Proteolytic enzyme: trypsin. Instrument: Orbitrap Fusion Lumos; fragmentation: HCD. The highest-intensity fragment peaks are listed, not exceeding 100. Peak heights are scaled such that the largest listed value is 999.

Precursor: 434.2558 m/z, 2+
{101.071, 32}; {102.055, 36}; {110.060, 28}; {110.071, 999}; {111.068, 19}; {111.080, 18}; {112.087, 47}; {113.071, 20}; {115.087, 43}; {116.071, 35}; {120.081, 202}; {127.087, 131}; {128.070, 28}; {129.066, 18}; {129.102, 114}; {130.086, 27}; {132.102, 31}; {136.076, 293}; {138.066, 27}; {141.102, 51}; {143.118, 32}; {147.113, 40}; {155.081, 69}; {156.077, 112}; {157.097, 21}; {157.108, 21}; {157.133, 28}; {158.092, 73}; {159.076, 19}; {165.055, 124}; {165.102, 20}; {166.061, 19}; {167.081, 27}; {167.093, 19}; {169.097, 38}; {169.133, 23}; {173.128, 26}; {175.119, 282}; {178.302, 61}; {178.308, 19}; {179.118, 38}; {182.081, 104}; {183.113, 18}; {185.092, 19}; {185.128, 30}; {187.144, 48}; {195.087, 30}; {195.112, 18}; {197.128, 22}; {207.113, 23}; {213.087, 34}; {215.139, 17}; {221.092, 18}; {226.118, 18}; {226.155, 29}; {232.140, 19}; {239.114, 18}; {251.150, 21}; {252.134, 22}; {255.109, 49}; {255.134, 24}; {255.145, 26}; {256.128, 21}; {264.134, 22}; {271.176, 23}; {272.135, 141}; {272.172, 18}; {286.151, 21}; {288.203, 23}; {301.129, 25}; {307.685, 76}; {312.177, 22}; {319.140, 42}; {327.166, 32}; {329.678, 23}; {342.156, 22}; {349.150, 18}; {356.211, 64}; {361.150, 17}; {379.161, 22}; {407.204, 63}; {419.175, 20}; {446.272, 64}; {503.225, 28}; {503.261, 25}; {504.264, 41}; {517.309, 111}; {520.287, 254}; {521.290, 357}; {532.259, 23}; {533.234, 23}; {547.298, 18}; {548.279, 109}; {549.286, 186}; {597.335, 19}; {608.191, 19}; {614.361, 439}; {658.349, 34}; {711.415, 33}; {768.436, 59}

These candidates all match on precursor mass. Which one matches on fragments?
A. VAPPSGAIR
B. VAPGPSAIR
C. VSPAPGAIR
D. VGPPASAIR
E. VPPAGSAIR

The answer is D, VGPPASAIR.

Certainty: 99%
What each peak is: 175.119 [y1], 288.203 [y2], 446.272 [y4], 517.309 [y5], 614.361 [y6], 307.685 [y6 2+], 711.415 [y7], 356.211 [y7 2+], 768.436 [y8], 157.097 [b2], 157.108 [y1-H2O], 158.092 [y1-NH3], 271.176 [y2-NH3], 597.335 [y6-NH3], 129.102 [a2], 226.155 [a3], 252.134 [int. GPP], 256.128 [int. PAS], 327.166 [int. PASA], 112.087 [imm(R-NH3)]